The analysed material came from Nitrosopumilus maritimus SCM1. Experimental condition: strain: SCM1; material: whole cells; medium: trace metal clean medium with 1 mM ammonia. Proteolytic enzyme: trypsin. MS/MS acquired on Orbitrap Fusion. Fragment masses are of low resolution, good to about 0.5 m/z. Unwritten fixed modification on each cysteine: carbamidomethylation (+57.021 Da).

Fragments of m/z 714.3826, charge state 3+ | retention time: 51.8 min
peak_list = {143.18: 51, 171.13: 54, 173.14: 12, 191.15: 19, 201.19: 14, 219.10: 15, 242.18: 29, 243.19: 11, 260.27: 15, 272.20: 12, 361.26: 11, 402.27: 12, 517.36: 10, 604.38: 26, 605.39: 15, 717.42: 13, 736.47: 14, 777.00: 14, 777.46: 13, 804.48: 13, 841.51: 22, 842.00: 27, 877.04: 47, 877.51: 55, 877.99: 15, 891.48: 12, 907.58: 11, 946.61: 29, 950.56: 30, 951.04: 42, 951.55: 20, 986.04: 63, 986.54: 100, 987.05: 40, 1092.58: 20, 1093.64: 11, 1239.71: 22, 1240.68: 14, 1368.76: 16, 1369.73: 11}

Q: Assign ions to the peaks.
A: y2+ (260.27), y8+ (907.58), y10+ (1092.58), y11+ (1239.71), y12+ (1368.76), y14++ (777.00), y15++ (841.51), y16++ (877.04), y17++ (950.56), y18++ (986.04), b2+ (171.13), b3+ (242.18), a2+ (143.18), a4+ (361.26), y10+ iso1 (1093.64), y11+ iso1 (1240.68), y12+ iso1 (1369.73)

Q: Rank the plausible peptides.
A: AVAFAEALEFGKDYAAQVIK (very high, 99%)

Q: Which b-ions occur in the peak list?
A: b2 and b3.

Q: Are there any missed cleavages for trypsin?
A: Missed cleavages: 1; C-terminal to K12.